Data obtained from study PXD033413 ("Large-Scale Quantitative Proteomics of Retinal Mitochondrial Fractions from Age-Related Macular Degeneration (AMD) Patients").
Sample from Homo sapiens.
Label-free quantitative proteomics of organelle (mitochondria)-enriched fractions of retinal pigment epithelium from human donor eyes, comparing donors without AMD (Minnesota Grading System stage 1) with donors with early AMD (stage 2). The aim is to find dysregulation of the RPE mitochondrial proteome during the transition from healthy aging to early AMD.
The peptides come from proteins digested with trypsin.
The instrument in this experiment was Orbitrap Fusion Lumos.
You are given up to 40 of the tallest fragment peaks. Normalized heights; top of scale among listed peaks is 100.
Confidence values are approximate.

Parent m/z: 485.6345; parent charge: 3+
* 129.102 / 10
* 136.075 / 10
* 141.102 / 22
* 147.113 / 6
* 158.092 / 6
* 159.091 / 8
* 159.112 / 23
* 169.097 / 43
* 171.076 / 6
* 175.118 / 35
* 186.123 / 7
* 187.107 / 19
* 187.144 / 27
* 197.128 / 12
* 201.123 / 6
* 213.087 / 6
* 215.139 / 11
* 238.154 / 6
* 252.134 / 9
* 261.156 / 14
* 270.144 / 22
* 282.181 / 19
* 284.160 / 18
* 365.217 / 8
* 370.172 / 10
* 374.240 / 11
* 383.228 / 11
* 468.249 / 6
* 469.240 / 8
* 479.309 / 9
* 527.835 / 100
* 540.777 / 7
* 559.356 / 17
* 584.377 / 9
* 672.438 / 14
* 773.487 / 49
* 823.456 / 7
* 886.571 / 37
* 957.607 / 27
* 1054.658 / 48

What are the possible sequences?
* VSTLPAITLK(+57.02)LGGK (fairly confident)

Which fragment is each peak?
527.84: y10++
773.49: y7
1054.66: y10
169.10: b2-H2O
886.57: y8
957.61: y9
187.14: internal TL-CO
159.11: a2
270.14: b3-H2O
187.11: b2
282.18: internal LPA
559.36: y5
261.16: y3
672.44: y6
197.13: internal TL-H2O
383.23: b4-H2O
374.24: y4
215.14: internal TL
129.10: y1-H2O
584.38: y11++
479.31: y9++
186.12: y2-H2O
147.11: y1